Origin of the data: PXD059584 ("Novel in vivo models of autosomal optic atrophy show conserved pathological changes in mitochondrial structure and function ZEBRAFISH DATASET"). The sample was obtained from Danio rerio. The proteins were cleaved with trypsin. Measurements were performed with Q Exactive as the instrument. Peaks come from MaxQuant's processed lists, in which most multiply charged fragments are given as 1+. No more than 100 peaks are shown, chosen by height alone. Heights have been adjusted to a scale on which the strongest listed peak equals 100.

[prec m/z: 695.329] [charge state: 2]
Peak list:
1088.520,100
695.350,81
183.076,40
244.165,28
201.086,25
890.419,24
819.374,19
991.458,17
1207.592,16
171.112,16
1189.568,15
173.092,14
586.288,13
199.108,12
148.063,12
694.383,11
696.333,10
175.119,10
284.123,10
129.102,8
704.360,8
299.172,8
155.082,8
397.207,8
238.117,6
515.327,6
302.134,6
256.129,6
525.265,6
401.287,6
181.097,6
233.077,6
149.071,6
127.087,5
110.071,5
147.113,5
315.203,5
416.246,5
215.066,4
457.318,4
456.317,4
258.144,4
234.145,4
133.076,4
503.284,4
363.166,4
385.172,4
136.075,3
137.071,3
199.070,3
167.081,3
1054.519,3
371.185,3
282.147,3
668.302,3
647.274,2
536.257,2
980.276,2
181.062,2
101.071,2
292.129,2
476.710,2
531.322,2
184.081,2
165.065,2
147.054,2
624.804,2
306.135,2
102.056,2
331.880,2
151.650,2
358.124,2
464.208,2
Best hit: EATPTADSNSTAPK - confident
Modified residues: none
Formula: C56H92N16O25
Monoisotopic mass: 1388.6420 Da
Matched intensity: 57%
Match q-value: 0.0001
Measured neutral mass: 1388.643 Da
Residues whose order the peaks leave open: E1-A2, S8-N9
Fragment ions:
y1+ 147.113
y2+ 244.165
y3+ 315.203
y4+ 416.246
y5+ 503.284
y7+ 704.360
y8+ 819.374
y9+ 890.419
y10+ 991.458
y11+ 1088.520
y12+ 1189.568
b2+ 201.086
b3+ 302.134
y1-H2O+ 129.102
y11-NH3++ 536.257
y12-H2O++ 586.288
b2-H2O+ 183.076
b3-H2O+ 284.123
a1+ 102.056
a2+ 173.092
internal TP-CO 171.112
internal TP-H2O 181.097
internal TP 199.108
internal PTAD 385.172
b2-H2O+ isotope 184.081